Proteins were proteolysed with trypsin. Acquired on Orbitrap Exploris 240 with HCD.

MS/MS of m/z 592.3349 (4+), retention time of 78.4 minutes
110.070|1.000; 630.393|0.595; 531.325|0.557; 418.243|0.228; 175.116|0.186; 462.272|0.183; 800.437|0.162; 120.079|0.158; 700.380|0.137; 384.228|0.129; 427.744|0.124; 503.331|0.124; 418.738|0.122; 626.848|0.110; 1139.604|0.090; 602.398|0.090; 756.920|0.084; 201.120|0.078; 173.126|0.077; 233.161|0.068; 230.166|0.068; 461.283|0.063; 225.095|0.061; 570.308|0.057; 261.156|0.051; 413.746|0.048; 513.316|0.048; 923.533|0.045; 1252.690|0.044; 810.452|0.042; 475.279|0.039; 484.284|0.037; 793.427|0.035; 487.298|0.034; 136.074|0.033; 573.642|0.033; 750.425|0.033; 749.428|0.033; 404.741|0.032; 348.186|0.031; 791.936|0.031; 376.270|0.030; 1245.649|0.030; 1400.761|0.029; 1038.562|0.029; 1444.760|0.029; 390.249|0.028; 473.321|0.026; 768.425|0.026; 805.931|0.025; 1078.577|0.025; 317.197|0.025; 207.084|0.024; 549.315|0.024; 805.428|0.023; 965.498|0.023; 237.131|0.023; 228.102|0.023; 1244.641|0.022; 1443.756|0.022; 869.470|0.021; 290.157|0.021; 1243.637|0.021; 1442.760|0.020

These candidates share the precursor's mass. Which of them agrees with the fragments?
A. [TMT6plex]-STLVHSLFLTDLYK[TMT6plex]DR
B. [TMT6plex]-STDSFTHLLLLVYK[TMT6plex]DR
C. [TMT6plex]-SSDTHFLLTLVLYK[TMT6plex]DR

A, i.e. [TMT6plex]-STLVHSLFLTDLYK[TMT6plex]DR. Series b and y, matched ions: 19 for A, 4 for B and 5 for C.

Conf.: high
What each peak is: 110.070 (H immonium) | 120.079 (F immonium) | 136.074 (Y immonium) | 173.126 (int(SL-28)) | 175.116 (y1) | 201.120 (int(SL)) | 207.084 (int(HS-18)) | 225.095 (int(HS)) | 230.166 (intact tag) | 233.161 (int(LF-28)) | 237.131 (int(VH)) | 261.156 (int(LF)) | 317.197 (b1) | 348.186 (int(SLF)) | 384.228 (b5^2+) | 390.249 (a2) | 418.243 (b2) | 418.738 (b6-18^2+) | 427.744 (b6^2+) | 462.272 (y5^2+) | 475.279 (b7-18^2+) | 484.284 (b7^2+) | 503.331 (a3) | 513.316 (b3-18) | 531.325 (b3) | 570.308 (y7^2+) | 602.398 (a4) | 626.848 (y8^2+) | 630.393 (b4) | 700.380 (y9^2+) | 749.428 (int(DLYK[TMT6plex])) | 756.920 (y10^2+) | 793.427 (y4-17) | 800.437 (y11^2+) | 810.452 (y4) | 923.533 (y5) | 1038.562 (y6) | 1139.604 (y7) | 1252.690 (y8)